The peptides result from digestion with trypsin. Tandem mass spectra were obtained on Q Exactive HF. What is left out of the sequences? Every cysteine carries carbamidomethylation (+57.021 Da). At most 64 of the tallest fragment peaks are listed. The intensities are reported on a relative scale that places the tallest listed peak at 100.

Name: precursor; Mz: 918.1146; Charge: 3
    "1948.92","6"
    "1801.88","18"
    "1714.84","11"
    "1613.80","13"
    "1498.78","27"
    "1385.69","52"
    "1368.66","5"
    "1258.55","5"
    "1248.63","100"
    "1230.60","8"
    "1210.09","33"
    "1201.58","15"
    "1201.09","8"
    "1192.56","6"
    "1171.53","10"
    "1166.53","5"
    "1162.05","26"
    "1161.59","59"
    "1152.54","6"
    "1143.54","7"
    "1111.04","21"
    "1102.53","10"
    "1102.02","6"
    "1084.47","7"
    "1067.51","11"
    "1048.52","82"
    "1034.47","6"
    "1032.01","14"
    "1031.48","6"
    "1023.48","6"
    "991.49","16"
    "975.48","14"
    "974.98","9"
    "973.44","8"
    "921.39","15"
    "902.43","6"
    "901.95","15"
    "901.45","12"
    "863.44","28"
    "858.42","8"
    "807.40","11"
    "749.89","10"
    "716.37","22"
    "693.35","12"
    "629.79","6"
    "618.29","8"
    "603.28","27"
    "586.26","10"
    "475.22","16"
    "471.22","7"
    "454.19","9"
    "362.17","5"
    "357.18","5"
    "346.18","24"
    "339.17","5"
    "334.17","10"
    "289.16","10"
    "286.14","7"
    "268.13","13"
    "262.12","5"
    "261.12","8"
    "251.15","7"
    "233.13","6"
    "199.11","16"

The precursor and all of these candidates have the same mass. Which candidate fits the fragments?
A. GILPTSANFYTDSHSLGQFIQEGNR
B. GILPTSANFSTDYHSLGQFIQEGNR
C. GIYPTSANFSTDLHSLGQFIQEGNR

C fits best. Looking at matched b and y ions, we get 11 for A, 11 for B and 24 for C.

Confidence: secure
Fragment ions:
PT internal 199.11
YP-CO internal 233.13
LH internal 251.15
YP internal 261.12
NF internal 262.12
PTS-H2O internal 268.13
PTS internal 286.14
b3 334.17
y3 346.18
PTSA internal 357.18
YPT internal 362.17
PTSAN internal 471.22
y4 475.22
y5-NH3 586.26
y5 603.28
PTSANF internal 618.29
y12++ 693.35
y6 716.37
y13++ 749.89
y14++ 807.40
y7 863.44
y16++ 901.45
y16++ isotope 901.95
y17++ 974.98
y17++ isotope 975.48
y8 991.49
y18-NH3++ 1023.48
y9-NH3 1031.48
y18++ 1032.01
y9 1048.52
y19++ 1067.51
y20-H2O++ 1102.02
y20-NH3++ 1102.53
y20++ 1111.04
y21-H2O++ 1152.54
y10 1161.59
y22-H2O++ 1201.09
y22-NH3++ 1201.58
y22++ 1210.09
y11 1248.63
y12-NH3 1368.66
y12 1385.69
y13 1498.78
y14 1613.80
y15 1714.84
y16 1801.88